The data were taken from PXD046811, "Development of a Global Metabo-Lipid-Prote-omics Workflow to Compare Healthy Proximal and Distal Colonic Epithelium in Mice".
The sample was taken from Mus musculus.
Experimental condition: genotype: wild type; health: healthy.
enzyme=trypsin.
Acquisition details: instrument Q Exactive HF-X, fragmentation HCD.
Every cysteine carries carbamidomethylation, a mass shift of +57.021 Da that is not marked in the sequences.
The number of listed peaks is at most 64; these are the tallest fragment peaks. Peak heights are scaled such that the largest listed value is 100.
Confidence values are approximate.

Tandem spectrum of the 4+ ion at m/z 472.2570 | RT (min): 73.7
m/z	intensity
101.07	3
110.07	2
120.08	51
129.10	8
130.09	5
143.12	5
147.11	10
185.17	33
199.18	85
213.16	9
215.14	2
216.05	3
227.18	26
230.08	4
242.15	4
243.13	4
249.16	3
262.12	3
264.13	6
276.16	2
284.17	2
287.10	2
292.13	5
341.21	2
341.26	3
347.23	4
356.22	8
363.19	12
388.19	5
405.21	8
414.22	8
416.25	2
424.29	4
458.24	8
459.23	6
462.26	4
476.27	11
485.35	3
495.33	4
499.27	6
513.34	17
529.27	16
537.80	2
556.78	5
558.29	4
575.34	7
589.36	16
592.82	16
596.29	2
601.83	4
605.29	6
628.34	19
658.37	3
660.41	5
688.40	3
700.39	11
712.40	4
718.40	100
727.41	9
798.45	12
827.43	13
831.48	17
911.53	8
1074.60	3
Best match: KVITAFNDGLN[Deamidated]HLDSLK [almost certain, 99%]
Calculated monoisotopic mass: 1884.9945 Da
Precursor error: +2.3 ppm
Explained intensity: 26%
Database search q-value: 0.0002
Precursor neutral mass: 1884.999 Da
Order not fixed by the main ion series: K1-A5, G9-L10, S15-L16
Interpreted peaks: y1 (147.11) | y3 (347.23) | y4 (462.26) | y5 (575.34) | y6 (712.40) | y7 (827.43) | y7 2+ (414.22) | y9 2+ (499.27) | y10 2+ (556.78) | b5 (513.34) | b6 (660.41) | y1-H2O (129.10) | y1-NH3 (130.09) | y7-H2O 2+ (405.21) | y11-NH3 2+ (605.29) | b4-H2O (424.29) | b5-H2O (495.33) | a5 (485.35) | internal-NDG (287.10) | immonium H (110.07) | immonium F (120.08)